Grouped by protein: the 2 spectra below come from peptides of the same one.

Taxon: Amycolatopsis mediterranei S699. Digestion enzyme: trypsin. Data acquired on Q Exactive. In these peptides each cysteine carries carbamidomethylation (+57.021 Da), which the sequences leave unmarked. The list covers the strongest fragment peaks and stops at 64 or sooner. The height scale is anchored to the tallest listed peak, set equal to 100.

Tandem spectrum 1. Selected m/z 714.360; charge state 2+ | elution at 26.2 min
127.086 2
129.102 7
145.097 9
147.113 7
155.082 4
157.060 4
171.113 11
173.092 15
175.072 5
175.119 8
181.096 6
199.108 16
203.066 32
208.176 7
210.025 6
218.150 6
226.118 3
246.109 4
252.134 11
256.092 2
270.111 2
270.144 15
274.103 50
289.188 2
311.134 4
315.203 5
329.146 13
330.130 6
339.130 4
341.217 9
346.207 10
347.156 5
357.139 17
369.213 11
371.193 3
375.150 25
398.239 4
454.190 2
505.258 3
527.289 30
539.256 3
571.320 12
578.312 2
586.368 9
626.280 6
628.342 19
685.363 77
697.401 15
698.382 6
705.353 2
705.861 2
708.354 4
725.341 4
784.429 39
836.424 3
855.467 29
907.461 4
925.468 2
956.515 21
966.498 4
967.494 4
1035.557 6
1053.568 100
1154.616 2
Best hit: SDATPTAVGGPQGAAK, firm
Fragment annotation: 127.086 [int GP-CO] | 129.102 [y(1)-H2O] | 145.097 [int AT-CO] | 147.113 [y(1)] | 155.082 [int GP] | 171.113 [int AV] | 173.092 [int AT] | 175.072 [a(2)] | 181.096 [int TP-H2O] | 199.108 [int TP] | 203.066 [b(2)] | 218.150 [y(2)] | 226.118 [int PQ] | 246.109 [a(3)] | 252.134 [int ATP-H2O] | 256.092 [b(3)-H2O] | 270.144 [int ATP] | 274.103 [b(3)] | 289.188 [y(3)] | 346.207 [y(4)] | 347.156 [a(4)] | 357.139 [b(4)-H2O] | 369.213 [int PTAV] | 371.193 [int ATPT] | 375.150 [b(4)] | 454.190 [b(5)-H2O] | 527.289 [y(12)²⁺] | 571.320 [y(6)] | 626.280 [b(7)-H2O] | 628.342 [y(7)] | 685.363 [y(8)] | 705.353 [precursor-H2O²⁺] | 705.861 [precursor-H2O²⁺ isotope] | 725.341 [b(8)-H2O] | 784.429 [y(9)] | 855.467 [y(10)] | 956.515 [y(11)] | 1035.557 [y(12)-H2O] | 1053.568 [y(12)] | 1154.616 [y(13)]

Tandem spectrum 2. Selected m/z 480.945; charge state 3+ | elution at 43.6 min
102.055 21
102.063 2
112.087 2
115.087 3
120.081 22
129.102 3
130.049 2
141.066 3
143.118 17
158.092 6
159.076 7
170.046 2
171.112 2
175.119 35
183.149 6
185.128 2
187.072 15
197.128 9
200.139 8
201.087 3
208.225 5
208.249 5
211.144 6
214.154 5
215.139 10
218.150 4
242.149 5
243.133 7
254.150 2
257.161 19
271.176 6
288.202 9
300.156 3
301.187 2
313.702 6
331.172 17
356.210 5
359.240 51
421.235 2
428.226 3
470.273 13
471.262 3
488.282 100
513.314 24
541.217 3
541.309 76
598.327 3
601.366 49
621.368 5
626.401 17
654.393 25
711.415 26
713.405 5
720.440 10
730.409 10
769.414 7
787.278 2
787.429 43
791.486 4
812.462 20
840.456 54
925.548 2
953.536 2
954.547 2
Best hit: SSRPLIGEIEALR, firm
Fragment annotation: 102.055 [imm(E)] | 112.087 [imm(R-NH3)] | 143.118 [int IG-CO] | 158.092 [y(1)-NH3] | 159.076 [int GE-CO] | 171.112 [int IG] | 175.119 [y(1)] | 183.149 [int PL-CO] | 185.128 [int AL] | 187.072 [int GE] | 201.087 [int EA] | 211.144 [int PL] | 215.139 [int EI-CO] | 243.133 [int EI] | 271.176 [y(2)-NH3] | 288.202 [y(2)] | 300.156 [int IGE] | 301.187 [y(5)²⁺] | 331.172 [b(3)] | 356.210 [b(7)²⁺] | 359.240 [y(3)] | 428.226 [b(4)] | 470.273 [y(4)-H2O] | 488.282 [y(4)] | 513.314 [a(5)] | 541.309 [b(5)] | 601.366 [y(5)] | 626.401 [a(6)] | 654.393 [b(6)] | 711.415 [b(7)] | 730.409 [y(6)] | 769.414 [y(7)-H2O] | 787.429 [y(7)] | 812.462 [a(8)] | 840.456 [b(8)] | 925.548 [a(9)] | 953.536 [b(9)] | 954.547 [b(9) isotope]

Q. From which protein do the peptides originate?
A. Glucose-6-phosphate isomerase (RAM_14265, A0A9R0NVF2).

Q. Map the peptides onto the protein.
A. SSRPLIGEIEALR (64-76), SDATPTAVGGPQGAAK (309-324).

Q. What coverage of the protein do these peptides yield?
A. They cover 5% of the protein, 29 of its 540 residues.